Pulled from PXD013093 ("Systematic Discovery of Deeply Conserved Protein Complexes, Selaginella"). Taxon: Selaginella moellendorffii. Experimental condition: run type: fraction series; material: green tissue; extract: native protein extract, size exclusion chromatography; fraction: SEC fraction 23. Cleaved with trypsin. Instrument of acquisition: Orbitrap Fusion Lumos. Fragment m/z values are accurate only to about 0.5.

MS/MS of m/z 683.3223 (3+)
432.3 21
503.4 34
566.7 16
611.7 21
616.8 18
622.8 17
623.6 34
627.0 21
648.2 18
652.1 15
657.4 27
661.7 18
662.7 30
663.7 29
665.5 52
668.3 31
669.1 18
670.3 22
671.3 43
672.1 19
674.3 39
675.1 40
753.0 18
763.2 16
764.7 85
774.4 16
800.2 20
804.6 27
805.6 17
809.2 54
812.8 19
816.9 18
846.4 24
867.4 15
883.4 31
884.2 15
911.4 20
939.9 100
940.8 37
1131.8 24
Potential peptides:
1. NM(ox)YLSTEEFLDSVAGDLK, probability 90%
Formula: C89H138N20O33S; Intensity explained: 27%; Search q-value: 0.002; Source protein: Isocitrate dehydrogenase [NADP] (SELMODRAFT_84397, D8R492); Location: 389-406; Species: Selaginella moellendorffii; Residues the ladder does not order: N1-Y3, L4-F9, D11-V13, G15-K18
Annotation: 764.7 = b13-H2O++; 809.2 = b14++; 503.4 = y5; 804.6 = y8; 432.3 = y4; 800.2 = b14-H2O++; 812.8 = y15++; 622.8 = b10++; 805.6 = y8 isotope; 566.7 = b9++